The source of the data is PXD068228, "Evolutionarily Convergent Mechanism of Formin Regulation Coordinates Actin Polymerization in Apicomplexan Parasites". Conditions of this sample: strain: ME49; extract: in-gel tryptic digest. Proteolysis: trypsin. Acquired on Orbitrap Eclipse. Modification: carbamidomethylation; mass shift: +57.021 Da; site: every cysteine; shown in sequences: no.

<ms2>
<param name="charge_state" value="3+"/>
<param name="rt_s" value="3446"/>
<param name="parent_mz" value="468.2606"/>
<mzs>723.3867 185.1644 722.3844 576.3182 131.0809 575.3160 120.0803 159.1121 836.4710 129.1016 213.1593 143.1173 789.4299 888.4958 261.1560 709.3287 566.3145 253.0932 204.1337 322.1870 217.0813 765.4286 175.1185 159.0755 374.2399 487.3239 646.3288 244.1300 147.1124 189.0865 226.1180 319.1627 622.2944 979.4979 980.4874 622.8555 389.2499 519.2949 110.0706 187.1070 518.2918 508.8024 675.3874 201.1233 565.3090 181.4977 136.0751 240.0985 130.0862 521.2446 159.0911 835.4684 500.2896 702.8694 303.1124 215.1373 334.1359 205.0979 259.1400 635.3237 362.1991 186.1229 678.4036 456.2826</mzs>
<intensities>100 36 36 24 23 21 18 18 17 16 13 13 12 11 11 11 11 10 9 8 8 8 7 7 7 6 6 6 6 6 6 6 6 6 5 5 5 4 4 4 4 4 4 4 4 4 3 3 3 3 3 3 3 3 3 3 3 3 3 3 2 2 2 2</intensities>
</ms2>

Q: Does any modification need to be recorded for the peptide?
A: None.

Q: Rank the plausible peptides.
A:
  SAIDKVNGMLIGGK | near certain

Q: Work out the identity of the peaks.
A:
| m/z | ion |
|---|---|
| 147.11 | y1 |
| 204.13 | y2 |
| 261.16 | y3 |
| 131.08 | y3 2+ |
| 374.24 | y4 |
| 487.32 | y5 |
| 675.39 | y7 |
| 789.43 | y8 |
| 888.50 | y9 |
| 508.80 | y10 2+ |
| 566.31 | y11 2+ |
| 622.86 | y12 2+ |
| 159.08 | b2 |
| 129.10 | y1-H2O |
| 130.09 | y1-NH3 |
| 186.12 | y2-H2O |
| 187.11 | y2-NH3 |
| 244.13 | y3-NH3 |
| 500.29 | y10-NH3 2+ |
| 303.11 | internal NGM |
| 456.28 | internal IDKV |

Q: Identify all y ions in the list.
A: y1, y2, y3, y4, y5, y7, y8, y9, y10, y11 and y12.

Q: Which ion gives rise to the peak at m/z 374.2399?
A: You are looking at y4 at m/z 374.2399, which corresponds to the last 4 residues (IGGK), charge 1+.

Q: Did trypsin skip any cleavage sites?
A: After K5; 1 in total.